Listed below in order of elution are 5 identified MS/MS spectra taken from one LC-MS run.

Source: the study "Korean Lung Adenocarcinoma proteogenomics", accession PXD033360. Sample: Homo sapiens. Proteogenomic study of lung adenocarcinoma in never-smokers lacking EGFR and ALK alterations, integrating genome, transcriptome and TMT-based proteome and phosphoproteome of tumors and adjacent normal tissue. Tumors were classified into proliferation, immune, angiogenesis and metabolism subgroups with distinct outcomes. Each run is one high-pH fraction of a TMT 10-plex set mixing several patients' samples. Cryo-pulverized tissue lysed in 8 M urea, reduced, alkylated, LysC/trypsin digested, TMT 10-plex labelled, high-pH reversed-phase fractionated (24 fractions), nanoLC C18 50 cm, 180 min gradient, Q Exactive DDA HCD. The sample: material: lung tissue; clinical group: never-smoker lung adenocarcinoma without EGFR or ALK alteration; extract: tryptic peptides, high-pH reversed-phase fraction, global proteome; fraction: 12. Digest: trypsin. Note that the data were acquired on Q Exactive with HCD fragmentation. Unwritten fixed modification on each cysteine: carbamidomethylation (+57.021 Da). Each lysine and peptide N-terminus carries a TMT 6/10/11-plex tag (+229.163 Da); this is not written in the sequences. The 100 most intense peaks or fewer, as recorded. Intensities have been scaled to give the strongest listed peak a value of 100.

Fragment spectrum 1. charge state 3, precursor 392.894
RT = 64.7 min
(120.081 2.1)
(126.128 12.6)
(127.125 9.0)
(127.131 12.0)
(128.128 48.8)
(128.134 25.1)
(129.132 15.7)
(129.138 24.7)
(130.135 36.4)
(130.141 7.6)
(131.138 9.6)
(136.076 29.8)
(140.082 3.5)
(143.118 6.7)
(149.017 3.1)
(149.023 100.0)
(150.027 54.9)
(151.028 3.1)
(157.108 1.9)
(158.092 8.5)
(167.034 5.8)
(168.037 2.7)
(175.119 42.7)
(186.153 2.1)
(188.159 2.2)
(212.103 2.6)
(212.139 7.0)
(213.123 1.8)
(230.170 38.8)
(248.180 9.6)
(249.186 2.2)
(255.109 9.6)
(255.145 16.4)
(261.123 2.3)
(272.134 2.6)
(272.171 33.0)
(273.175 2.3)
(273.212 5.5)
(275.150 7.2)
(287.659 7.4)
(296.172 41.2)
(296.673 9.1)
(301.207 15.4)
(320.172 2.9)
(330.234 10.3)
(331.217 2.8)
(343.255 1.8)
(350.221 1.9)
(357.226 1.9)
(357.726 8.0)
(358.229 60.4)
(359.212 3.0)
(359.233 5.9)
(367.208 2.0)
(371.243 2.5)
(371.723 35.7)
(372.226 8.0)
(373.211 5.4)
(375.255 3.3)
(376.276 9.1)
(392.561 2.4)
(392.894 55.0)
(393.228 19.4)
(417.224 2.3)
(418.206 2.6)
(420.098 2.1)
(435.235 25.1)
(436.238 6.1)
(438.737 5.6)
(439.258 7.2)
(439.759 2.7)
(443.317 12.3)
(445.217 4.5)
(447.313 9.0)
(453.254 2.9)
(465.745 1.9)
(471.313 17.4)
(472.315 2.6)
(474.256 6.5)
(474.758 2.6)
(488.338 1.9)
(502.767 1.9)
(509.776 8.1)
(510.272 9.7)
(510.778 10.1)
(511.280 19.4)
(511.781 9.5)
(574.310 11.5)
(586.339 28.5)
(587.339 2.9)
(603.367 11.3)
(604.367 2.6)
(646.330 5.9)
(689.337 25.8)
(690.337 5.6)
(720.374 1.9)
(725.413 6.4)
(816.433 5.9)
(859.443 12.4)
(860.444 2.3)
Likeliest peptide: AGIDRYPR (confidence 99%)
Elemental formula: C49[13C]4H86N15[15N]O14 | Backbone bonds with an ion: 7 of 7 | Protein's organism: Homo sapiens | Cleavage: one end was not made by the enzyme
Peak annotations:
358.229: b(2)
392.894: precursor^3
128.128: reporter
175.119: y(1)
296.172: y(4)^2
230.170: cleaved tag
130.135: reporter
371.723: b(5)^2
272.171: y(2)
136.076: imm Y
586.339: b(4)
689.337: y(5)-NH3
128.134: reporter
435.235: y(3)
129.138: reporter
393.228: precursor^3 iso1
471.313: b(3)
255.145: y(2)-NH3
129.132: reporter
301.207: b(1)
126.128: reporter
859.443: y(7)-NH3
443.317: a(3)
127.131: reporter
574.310: y(4)-NH3
330.234: a(2)
131.138: reporter
296.673: y(4)^2 iso1
127.125: reporter
158.092: y(1)-NH3
372.226: b(5)^2 iso1
130.141: reporter
287.659: y(4)-NH3^2
725.413: b(5)-NH3
436.238: y(3) iso1
359.233: b(2) iso1
690.337: y(5)-NH3 iso1
438.737: y(7)^2
273.212: a(1)
587.339: b(4) iso1
320.172: internal RY
453.254: b(6)^2
272.134: internal DR
472.315: b(3) iso1
418.206: y(3)-NH3
273.175: y(2) iso1
417.224: y(3)-H2O
261.123: internal YP
860.444: y(7)-NH3 iso1
157.108: y(1)-H2O

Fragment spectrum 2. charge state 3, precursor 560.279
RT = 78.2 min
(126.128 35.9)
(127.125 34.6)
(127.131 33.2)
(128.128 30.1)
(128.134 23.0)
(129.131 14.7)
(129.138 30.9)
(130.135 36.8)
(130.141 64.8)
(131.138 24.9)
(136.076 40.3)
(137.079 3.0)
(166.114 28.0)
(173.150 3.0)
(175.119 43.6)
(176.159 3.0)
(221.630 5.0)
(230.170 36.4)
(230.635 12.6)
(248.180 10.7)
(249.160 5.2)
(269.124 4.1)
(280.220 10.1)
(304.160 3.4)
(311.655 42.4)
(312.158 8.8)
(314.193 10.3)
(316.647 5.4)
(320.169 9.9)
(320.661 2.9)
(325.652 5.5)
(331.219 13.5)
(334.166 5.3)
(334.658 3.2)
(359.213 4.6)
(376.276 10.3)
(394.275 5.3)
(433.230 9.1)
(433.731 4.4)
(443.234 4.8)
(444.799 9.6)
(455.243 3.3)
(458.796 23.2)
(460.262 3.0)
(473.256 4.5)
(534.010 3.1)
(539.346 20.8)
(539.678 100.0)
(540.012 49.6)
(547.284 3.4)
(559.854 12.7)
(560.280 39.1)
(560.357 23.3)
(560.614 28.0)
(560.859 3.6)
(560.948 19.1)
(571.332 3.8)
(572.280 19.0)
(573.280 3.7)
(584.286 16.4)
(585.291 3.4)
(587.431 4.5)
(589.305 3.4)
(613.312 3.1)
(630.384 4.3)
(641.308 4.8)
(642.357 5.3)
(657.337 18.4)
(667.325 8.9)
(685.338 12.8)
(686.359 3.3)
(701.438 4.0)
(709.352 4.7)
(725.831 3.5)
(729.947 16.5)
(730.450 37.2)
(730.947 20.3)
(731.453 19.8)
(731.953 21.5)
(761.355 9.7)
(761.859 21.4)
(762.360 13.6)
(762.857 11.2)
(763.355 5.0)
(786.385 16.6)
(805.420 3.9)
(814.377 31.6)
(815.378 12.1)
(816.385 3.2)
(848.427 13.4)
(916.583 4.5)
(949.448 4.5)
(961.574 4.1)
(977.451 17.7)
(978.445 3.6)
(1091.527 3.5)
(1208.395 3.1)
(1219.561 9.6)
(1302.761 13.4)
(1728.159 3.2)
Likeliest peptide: ED(-h2o)QTEYLEERR (confidence 85%)
Elemental formula: C68[13C]4H112N19[15N]O26 | Backbone bonds with an ion: 8 of 10
Peak annotations:
130.141: reporter
175.119: y(1)
136.076: imm Y
560.280: precursor^3
130.135: reporter
230.170: cleaved tag
126.128: reporter
127.125: reporter
127.131: reporter
814.377: b(5)
129.138: reporter
128.128: reporter
560.614: precursor^3 iso1
166.114: y(2)^2
131.138: reporter
128.134: reporter
560.948: precursor^3 iso2
572.280: y(4)-NH3
657.337: a(4)
786.385: a(5)
584.286: b(3)
129.131: reporter
331.219: y(2)
848.427: y(6)-NH3
685.338: b(4)
230.635: y(3)^2
815.378: b(5) iso1
314.193: y(2)-NH3
1219.561: b(8)
433.230: y(6)^2
667.325: b(4)-H2O
221.630: y(3)-H2O^2
443.234: y(3)-NH3
359.213: b(1)
433.731: y(6)^2 iso1
573.280: y(4)-NH3 iso1
589.305: y(4)
585.291: b(3) iso1
816.385: b(5) iso2
137.079: imm Y iso1
460.262: y(3)

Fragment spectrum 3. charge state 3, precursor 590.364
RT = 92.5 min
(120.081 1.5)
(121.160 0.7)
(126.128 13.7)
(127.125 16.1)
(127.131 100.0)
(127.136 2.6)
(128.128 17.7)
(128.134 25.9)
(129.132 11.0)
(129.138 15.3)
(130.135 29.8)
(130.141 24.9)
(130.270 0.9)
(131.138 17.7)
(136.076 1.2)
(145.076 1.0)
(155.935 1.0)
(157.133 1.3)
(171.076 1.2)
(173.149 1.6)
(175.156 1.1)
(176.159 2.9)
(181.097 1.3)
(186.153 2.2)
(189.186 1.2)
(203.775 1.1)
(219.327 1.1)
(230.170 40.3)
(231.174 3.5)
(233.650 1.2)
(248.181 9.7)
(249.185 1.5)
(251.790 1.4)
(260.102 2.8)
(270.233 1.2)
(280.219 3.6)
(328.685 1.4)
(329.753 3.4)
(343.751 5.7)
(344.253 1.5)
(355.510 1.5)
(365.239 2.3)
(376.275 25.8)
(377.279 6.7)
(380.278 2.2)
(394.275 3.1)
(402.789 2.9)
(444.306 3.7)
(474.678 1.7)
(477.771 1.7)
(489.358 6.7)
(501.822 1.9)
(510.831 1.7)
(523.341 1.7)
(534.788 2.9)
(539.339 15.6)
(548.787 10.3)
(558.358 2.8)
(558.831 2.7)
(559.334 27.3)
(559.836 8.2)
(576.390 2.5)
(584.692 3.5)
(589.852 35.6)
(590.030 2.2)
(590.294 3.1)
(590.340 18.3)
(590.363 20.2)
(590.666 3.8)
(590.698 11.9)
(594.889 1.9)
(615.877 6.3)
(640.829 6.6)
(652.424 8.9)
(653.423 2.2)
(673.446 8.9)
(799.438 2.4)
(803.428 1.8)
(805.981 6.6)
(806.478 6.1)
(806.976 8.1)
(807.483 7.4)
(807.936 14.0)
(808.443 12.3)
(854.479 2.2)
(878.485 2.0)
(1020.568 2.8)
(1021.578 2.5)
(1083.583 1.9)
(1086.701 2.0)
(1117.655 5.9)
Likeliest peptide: KVTQSDLYK (confidence 99%)
Elemental formula: C72[13C]12H140N15[15N]3O22 | Backbone bonds with an ion: 7 of 8 | Protein's organism: Homo sapiens | Cleavage: one end was not made by the enzyme
Peak annotations:
127.131: reporter
230.170: cleaved tag
130.135: reporter
559.334: b(6)^2
128.134: reporter
376.275: y(1)
130.141: reporter
590.363: precursor^3
128.128: reporter
131.138: reporter
127.125: reporter
539.339: y(2)
129.138: reporter
126.128: reporter
590.698: precursor^3 iso1
129.132: reporter
652.424: y(3)
559.836: b(6)^2 iso1
377.279: y(1) iso1
615.877: b(7)^2
1117.655: b(6)
343.751: b(2)^2
231.174: cleaved tag iso1
584.692: precursor-NH3^3
394.275: b(3)^2
127.136: reporter
854.479: y(5)
653.423: y(3) iso1
1083.583: y(7)
501.822: b(5)^2
344.253: b(2)^2 iso1
136.076: imm Y

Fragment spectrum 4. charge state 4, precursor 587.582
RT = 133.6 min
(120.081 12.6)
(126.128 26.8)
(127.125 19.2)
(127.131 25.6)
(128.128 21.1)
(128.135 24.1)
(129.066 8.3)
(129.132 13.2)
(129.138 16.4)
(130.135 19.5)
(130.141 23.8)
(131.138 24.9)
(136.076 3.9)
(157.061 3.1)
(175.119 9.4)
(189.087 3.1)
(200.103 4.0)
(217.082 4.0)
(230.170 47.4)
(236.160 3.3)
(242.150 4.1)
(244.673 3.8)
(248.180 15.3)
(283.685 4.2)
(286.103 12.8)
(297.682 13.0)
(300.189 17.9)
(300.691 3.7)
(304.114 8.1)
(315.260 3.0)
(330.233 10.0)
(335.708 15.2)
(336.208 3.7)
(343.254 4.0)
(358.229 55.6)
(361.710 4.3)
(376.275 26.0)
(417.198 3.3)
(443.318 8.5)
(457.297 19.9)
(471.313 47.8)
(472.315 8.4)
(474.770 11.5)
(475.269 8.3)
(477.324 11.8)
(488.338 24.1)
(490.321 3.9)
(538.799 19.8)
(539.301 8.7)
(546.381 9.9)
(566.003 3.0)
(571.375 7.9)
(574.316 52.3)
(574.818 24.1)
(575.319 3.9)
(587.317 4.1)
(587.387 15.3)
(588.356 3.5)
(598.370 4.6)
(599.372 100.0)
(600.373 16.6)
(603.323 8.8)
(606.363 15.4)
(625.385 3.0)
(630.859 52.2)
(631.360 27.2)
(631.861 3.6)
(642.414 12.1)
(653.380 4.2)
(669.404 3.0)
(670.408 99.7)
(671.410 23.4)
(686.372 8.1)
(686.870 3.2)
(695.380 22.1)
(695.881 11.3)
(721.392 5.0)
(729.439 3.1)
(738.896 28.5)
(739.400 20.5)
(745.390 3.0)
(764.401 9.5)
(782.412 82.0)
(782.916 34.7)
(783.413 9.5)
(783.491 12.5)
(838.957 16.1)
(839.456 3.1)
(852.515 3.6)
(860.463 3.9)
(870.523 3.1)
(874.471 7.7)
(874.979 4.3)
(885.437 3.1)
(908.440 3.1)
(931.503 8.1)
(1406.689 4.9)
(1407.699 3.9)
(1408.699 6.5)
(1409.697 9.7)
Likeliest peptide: QLQALSSELAQARDETK picked at isotope +1 (confidence 99%)
Elemental formula: C94[13C]8H174N26[15N]2O34 | Backbone bonds with an ion: 15 of 16 | Protein's organism: Homo sapiens
Peak annotations:
599.372: b(3)
670.408: b(4)
782.412: y(12)^2
358.229: b(1)
574.316: y(8)^2
630.859: y(9)^2
471.313: b(2)
230.170: cleaved tag
782.916: y(12)^2 iso1
738.896: y(11)^2
631.360: y(9)^2 iso1
126.128: reporter
376.275: y(1)
127.131: reporter
131.138: reporter
128.135: reporter
574.818: y(8)^2 iso1
130.141: reporter
671.410: b(4) iso1
695.380: y(10)^2
128.128: reporter
739.400: y(11)^2 iso1
538.799: y(7)^2
130.135: reporter
127.125: reporter
600.373: b(3) iso1
129.138: reporter
838.957: y(13)^2
606.363: y(3)
129.132: reporter
286.103: internal SSE-H2O
783.491: b(5)
642.414: a(4)
477.324: y(2)
474.770: y(6)^2
695.881: y(10)^2 iso1
330.233: a(1)
783.413: y(12)^2 iso2
539.301: y(7)^2 iso1
443.318: a(2)
472.315: b(2) iso1
475.269: y(6)^2 iso1
931.503: y(6)-NH3
304.114: internal SSE
686.372: y(10)-H2O^2
571.375: a(3)
874.471: y(14)^2
721.392: y(4)
874.979: y(14)^2 iso1
653.380: b(4)-NH3
242.150: internal LQ
217.082: internal SE
200.103: internal QA
575.319: y(8)^2 iso2
860.463: y(5)-NH3
852.515: b(6)-H2O
631.861: y(9)^2 iso2
588.356: y(3)-H2O
417.198: internal LSSE
686.870: y(10)-H2O^2 iso1
839.456: y(13)^2 iso1
870.523: b(6)
189.087: internal SE-CO

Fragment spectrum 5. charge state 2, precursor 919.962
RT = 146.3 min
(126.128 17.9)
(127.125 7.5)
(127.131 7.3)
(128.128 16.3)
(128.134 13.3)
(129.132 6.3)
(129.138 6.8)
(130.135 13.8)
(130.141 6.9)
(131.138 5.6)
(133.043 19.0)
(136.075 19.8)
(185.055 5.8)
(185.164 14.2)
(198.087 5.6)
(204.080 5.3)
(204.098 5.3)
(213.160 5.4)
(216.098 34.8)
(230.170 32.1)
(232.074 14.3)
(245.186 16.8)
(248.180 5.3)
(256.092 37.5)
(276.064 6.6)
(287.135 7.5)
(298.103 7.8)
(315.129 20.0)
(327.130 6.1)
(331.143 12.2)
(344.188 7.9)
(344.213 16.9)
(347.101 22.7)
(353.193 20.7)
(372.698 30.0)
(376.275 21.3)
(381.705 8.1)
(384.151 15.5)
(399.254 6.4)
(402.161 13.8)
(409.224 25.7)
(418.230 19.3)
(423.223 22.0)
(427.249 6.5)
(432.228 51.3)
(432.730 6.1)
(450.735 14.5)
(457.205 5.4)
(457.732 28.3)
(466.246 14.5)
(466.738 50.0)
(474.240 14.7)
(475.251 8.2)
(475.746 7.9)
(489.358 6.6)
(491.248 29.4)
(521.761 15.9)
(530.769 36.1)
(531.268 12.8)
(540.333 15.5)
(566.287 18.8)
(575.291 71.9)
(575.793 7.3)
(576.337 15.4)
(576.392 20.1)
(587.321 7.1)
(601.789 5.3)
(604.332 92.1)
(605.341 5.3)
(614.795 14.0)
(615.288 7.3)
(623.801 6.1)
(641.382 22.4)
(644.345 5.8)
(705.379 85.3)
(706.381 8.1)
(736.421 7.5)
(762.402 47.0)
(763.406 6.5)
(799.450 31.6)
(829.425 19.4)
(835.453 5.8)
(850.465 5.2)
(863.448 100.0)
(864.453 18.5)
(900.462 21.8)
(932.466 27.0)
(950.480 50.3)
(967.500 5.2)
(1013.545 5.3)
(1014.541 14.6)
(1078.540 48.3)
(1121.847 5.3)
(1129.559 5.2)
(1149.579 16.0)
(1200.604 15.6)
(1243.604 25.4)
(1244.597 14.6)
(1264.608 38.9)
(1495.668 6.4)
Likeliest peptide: NM(ox)ITGTSQADCAVLI (confidence 99%)
Elemental formula: C73[13C]4H132N19[15N]O27S2 | Backbone bonds with an ion: 12 of 14 | Cleavage: one end was not made by the enzyme
Peak annotations:
863.448: b(6)
604.332: b(3)
705.379: b(4)
950.480: b(7)
1078.540: b(8)
762.402: b(5)
1264.608: b(10)
230.170: cleaved tag
799.450: b(6)-CH4SO
491.248: b(2)
932.466: b(7)-H2O
347.101: internal ADC
641.382: b(4)-CH4SO
315.129: internal QAD
133.043: imm C(cam)
864.453: b(6) iso1
126.128: reporter
344.213: b(1)
245.186: y(2)
128.128: reporter
1149.579: b(9)
1200.604: b(10)-CH4SO
540.333: b(3)-CH4SO
576.337: a(3)
1014.541: b(8)-CH4SO
130.135: reporter
402.161: internal SQAD
128.134: reporter
331.143: internal CAV
706.381: b(4) iso1
127.125: reporter
287.135: internal SQA
127.131: reporter
130.141: reporter
129.138: reporter
763.406: b(5) iso1
427.249: b(2)-CH4SO
1495.668: b(12)
129.132: reporter
835.453: a(6)
131.138: reporter